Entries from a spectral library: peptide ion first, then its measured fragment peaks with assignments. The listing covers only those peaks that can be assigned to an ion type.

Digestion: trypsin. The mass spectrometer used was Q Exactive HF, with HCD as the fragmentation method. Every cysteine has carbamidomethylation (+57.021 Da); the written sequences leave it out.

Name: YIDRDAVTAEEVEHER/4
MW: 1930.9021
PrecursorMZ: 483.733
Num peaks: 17
136.076 100 immonium Y
145.097 26 int. TA-CO
171.113 17 int. AV
173.091 38 int. TA
175.118 33 y1
249.159 40 a2
259.093 19 int. EE
304.163 17 y2
441.224 34 y3
464.211 22 y7++
499.730 17 y8++
570.265 43 y4
663.310 34 b5
669.332 45 y5
734.350 52 b6
798.374 44 y6
927.415 37 y7
Probability: 0.99

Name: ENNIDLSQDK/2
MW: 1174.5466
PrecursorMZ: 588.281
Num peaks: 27
129.102 17 y1-H2O
130.086 8 y1-NH3
147.113 16 y1
200.139 12 int. NI-CO
201.123 13 int. LS
216.098 7 a2
226.082 42 b2-H2O
227.066 7 b2-NH3
228.134 8 int. NI
229.117 8 int. ID
244.093 31 b2
262.139 27 y2
331.126 10 int. SQD
340.125 44 b3-H2O
341.112 9 b3-NH3
343.162 8 int. NID
358.134 12 b3
372.188 12 y3-H2O
373.173 19 y3-NH3
390.197 9 y3
444.210 6 int. DLSQ
477.230 53 y4
590.317 42 y5
687.339 12 y6-H2O
705.340 100 y6
818.429 22 y7
932.474 19 y8
Probability: 0.99